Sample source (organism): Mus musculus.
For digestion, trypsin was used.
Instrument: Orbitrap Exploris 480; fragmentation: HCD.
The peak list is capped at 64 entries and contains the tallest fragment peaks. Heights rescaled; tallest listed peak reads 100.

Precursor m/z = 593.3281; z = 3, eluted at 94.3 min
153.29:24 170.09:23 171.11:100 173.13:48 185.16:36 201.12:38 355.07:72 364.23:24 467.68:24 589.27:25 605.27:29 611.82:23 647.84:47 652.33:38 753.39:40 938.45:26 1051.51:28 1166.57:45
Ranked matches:
1. AVISIKDLNATFQTEK (90%)
Modifications: none; Formula: C79H132N20O26; Backbone bonds with an ion: 6 of 15; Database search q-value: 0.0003; Neutral mass: 1776.962 Da; Order not fixed by the main ion series: A1-V2, I3-I5, D7-L8, N9-A10, F12-K16
Interpreted peaks: 652.33 y5, 753.39 y6 +T, 938.45 y8 +NA, 1166.57 y10 +DL, 647.84 y11^2 +K, 171.11 b2 +AV, 173.13 int IS-28, 201.12 int IS